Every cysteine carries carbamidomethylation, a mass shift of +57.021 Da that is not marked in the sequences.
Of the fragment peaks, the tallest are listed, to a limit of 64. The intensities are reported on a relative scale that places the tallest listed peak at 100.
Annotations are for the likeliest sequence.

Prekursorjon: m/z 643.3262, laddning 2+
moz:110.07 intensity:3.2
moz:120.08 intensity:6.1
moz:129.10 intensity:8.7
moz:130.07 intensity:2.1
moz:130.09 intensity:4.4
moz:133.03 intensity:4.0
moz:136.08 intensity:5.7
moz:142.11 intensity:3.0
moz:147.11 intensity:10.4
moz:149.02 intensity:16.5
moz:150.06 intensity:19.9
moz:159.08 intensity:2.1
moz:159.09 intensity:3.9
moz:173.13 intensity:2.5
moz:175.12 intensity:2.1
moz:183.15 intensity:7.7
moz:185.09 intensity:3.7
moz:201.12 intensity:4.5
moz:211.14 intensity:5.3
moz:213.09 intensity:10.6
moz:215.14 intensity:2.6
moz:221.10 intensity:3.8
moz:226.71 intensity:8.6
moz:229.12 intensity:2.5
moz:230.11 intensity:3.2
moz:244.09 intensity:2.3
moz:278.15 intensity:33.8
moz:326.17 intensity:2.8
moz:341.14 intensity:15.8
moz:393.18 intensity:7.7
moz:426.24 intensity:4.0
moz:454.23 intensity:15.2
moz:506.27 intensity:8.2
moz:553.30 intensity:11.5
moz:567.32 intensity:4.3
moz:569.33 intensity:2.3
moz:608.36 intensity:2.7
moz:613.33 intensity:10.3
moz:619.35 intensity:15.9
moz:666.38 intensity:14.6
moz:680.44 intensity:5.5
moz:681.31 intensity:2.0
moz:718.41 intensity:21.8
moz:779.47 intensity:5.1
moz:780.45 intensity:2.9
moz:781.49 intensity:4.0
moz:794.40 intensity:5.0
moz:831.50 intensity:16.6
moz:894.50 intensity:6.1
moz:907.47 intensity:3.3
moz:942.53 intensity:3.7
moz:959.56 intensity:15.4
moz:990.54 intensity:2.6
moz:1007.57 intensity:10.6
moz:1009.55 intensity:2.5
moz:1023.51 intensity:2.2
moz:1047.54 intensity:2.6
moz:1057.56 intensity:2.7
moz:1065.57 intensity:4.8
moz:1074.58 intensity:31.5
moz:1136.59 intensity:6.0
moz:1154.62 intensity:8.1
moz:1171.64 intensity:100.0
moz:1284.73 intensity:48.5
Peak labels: 150.06 = y1, 221.10 = y2, 942.53 = y9, 229.12 = b2, 794.40 = b7, 1065.57 = b10, 1136.59 = b11, 990.54 = b9-H2O, 1047.54 = b10-H2O, 201.12 = a2, 110.07 = H immonium
Candidates:
- IDDVLHTLTGAM (60%)
- something else (40%)

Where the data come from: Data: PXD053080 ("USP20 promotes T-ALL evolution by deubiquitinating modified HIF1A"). The analysed material came from Homo sapiens. Conditions of this sample: material: cell lysate immunoprecipitate; genotype: USP20-Flag overexpression; treatment: anti-Flag (USP20-Flag) pull-down. Digestion: trypsin. Which instrument? Orbitrap Exploris 480. Charge deconvolution was applied to those fragments whose charge was readable.